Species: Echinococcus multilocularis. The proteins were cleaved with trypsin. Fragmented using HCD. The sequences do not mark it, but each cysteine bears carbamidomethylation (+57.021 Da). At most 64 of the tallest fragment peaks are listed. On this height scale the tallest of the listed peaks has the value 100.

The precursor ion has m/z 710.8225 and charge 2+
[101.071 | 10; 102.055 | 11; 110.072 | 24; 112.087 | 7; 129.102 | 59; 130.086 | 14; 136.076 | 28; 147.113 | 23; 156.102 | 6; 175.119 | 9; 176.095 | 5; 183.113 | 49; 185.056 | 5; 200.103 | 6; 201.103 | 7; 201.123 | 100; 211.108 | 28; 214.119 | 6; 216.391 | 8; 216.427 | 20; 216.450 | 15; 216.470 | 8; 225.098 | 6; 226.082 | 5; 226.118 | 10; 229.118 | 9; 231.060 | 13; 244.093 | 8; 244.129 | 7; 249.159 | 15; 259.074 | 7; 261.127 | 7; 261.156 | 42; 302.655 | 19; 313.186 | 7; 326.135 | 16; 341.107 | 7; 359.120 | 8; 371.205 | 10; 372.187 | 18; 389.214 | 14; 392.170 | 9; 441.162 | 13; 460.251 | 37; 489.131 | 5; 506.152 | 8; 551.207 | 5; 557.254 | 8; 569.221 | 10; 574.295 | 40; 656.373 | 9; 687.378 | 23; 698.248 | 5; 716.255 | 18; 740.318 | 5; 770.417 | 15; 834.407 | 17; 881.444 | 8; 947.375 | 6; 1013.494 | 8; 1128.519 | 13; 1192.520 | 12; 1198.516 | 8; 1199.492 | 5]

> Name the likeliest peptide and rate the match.
EVDDQM[Oxidation]LNAQNK (almost certain)

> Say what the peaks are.
147.113: y1 +K
261.156: y2 +N
389.214: y3 +Q
460.251: y4 +A
574.295: y5 +N
687.378: y6 +L
834.407: y7 +M[Oxidation]
1192.520: y10 +DDQ
229.118: b2 +EV
129.102: y1-H2O
130.086: y1-NH3
244.129: y2-NH3
371.205: y3-H2O
372.187: y3-NH3
770.417: y7-CH4SO
1013.494: y9-CH4SO
211.108: b2-H2O
326.135: b3-H2O
441.162: b4-H2O
569.221: b5-H2O
716.255: b6-H2O
102.055: a1
201.123: a2
200.103: int AQ
231.060: int DD
244.093: int DQ
261.127: int M[Oxidation]L
359.120: int DDQ
506.152: int DDQM[Oxidation]
101.071: imm. Q

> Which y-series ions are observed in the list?
y1, y2, y3, y4, y5, y6, y7 and y10.